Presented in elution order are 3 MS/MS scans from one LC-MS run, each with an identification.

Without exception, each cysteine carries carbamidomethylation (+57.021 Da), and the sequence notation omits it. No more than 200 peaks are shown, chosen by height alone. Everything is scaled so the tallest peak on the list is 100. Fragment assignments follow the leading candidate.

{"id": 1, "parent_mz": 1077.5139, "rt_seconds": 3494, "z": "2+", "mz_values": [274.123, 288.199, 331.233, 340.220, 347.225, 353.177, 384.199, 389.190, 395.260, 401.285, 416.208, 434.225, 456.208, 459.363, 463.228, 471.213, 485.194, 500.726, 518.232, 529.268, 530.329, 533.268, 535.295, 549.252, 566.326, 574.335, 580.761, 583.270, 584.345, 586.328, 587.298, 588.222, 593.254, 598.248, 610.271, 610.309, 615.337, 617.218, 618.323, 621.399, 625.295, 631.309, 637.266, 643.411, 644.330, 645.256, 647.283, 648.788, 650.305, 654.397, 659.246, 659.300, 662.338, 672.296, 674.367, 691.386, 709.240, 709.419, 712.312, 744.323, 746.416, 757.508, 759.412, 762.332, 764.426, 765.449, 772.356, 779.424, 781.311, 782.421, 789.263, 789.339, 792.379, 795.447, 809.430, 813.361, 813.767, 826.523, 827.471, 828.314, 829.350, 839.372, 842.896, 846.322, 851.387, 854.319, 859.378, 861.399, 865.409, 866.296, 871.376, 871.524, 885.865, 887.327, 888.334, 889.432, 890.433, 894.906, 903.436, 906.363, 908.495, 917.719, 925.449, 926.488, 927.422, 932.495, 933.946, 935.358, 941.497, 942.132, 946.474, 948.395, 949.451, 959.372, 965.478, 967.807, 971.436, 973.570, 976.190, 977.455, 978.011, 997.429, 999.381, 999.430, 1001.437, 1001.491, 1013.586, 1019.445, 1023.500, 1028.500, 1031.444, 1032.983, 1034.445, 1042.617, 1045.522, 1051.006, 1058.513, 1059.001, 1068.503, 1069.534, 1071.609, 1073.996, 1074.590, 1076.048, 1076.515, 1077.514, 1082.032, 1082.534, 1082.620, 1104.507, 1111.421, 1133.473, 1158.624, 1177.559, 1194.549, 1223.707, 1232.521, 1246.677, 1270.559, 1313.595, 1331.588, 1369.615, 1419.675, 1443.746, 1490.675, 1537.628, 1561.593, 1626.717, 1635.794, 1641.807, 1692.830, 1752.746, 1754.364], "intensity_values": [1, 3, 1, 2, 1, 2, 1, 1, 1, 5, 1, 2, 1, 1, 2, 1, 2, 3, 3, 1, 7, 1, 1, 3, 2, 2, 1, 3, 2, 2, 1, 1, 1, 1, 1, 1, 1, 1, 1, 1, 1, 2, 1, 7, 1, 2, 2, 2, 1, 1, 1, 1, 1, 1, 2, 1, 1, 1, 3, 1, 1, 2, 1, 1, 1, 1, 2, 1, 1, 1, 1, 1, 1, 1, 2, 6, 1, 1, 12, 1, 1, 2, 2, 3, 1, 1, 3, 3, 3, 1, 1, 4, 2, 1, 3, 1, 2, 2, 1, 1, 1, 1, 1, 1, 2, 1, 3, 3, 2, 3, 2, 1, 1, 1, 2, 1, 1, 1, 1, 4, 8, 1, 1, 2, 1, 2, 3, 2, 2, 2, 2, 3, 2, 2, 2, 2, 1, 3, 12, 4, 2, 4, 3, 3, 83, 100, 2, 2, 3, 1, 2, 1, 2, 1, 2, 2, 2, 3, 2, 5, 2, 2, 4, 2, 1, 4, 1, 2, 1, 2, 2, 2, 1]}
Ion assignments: y2 +IR 288.199, y3 +I 401.285, y4 +E 530.329, y5 +L 643.411, y7 +DL 871.524, y10 +DTA 1158.624, y14 1635.794, y15 +G 1692.830, y16 2+ +S 890.433, y17 2+ +S 933.946, y18 2+ +S 977.455, b8 762.332, b11 +M(+15.99)SD 1111.421, y13-NH3 1490.675, b8-H2O 744.323, parent-CH4SO 2+ 1045.522, parent-H2O 2+ 1068.503, parent 2+ 1077.514
First choice: SLSSSGQDM(+15.99)SDTADLLEIIR
Conf.: 0.99
Elemental formula: C87H148N24O37S
Monoisotopic mass: 2153.0158 Da
Precursor neutral mass: 2153.013 Da
Stretches of unproven order: S1-L2, Q7-D8, M9-S10, T12-A13, D14-L15, I19-R20

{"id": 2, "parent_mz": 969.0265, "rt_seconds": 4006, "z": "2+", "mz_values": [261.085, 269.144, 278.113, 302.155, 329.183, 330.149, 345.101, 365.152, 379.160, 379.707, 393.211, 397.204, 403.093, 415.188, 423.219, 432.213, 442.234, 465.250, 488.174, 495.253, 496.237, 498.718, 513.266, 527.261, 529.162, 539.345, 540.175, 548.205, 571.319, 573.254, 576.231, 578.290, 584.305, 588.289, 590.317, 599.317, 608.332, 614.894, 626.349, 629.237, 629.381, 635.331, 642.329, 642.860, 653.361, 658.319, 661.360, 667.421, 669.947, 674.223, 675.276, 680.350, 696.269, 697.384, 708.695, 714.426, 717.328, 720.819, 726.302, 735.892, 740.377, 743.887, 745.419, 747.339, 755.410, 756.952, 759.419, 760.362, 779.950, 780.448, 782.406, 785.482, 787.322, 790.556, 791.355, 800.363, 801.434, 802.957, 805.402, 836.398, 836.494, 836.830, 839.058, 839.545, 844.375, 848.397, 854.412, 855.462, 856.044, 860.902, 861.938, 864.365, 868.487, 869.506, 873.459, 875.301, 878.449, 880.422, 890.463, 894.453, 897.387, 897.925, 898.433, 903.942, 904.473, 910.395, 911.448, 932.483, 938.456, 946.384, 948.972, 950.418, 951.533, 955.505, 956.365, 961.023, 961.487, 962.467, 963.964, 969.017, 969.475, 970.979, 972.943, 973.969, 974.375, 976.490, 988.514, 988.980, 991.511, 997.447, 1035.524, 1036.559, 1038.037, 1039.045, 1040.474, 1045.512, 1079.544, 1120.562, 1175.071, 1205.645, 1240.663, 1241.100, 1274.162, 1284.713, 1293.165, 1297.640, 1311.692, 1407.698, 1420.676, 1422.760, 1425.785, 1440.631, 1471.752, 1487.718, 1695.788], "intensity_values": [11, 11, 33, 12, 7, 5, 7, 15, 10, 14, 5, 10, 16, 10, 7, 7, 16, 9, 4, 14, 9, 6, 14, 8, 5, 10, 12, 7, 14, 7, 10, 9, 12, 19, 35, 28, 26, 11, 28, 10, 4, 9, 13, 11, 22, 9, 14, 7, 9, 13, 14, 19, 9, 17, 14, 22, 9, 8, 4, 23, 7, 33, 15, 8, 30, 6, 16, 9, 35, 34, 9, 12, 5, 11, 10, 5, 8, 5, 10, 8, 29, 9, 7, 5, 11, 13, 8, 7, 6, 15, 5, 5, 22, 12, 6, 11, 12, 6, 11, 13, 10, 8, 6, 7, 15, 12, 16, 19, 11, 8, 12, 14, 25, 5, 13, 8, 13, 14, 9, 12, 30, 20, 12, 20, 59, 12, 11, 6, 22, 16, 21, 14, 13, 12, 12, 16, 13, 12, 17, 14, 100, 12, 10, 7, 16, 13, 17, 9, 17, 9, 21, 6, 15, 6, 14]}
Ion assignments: y10 1240.663, y11 +A 1311.692, b5 513.266, b6 +I 626.349, b7 +A 697.384, b5-H2O 495.253, b5-NH3 496.237, b6-H2O 608.332
First choice: EQLAAIAPALEQLWQQK
Conf.: 0.90
Elemental formula: C88H141N23O26
Monoisotopic mass: 1936.0418 Da
Precursor neutral mass: 1936.038 Da
Stretches of unproven order: E1-A5, P8-K17

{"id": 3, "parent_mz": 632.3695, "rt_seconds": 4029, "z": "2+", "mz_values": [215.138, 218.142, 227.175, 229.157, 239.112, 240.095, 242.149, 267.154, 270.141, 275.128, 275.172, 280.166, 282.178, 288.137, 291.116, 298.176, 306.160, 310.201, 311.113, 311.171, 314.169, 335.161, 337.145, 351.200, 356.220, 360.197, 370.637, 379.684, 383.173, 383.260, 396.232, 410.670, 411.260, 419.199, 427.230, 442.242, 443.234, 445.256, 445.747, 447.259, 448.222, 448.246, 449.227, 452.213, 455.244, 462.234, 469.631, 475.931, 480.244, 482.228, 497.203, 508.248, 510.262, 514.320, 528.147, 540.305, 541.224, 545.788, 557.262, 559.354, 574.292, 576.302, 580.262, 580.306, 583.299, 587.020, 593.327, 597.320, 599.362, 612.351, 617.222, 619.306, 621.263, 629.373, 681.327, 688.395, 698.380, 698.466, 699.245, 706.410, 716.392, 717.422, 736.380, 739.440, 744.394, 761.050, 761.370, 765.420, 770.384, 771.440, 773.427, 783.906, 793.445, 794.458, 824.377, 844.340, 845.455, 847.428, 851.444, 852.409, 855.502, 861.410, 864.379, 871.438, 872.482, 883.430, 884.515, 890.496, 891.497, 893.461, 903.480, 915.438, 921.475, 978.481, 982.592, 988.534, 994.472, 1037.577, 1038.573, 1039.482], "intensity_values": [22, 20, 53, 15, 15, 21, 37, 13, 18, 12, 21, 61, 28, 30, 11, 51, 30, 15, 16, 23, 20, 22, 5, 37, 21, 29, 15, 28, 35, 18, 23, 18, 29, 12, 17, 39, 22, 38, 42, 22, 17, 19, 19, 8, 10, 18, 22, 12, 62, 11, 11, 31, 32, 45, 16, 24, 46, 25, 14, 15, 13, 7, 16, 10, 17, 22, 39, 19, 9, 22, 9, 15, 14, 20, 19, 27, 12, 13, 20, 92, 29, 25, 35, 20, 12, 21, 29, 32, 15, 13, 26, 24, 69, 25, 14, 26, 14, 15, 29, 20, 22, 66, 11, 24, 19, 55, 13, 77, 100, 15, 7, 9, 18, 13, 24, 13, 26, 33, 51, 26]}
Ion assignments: y3 +GFK 351.200, y4 +E 480.244, y5 +L 593.327, y6 +L 706.410, y7 +S 793.445, y8 +P 890.496, y8 2+ 445.747, y9 +F 1037.577, b2 +LL 227.175, y4-H2O 462.234, y5-NH3 576.302, y6-H2O 688.395, y8-H2O 872.482, internal PSL-H2O 280.166, internal PSL 298.176, internal LLE 356.220, internal PSLL 411.260, internal PSLLE 540.305, internal PSLLEG 597.320
First choice: LLFPSLLEGFK
Conf.: 0.99
Elemental formula: C63H98N12O15
Monoisotopic mass: 1262.7275 Da
Precursor neutral mass: 1262.724 Da
Stretches of unproven order: G9-K11

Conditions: The sample comes from Arabidopsis thaliana. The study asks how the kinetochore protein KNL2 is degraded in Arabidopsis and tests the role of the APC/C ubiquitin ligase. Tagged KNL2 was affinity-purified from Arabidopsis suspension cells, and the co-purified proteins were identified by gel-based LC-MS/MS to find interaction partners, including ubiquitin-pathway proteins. Protease: trypsin. Acquired on maXis.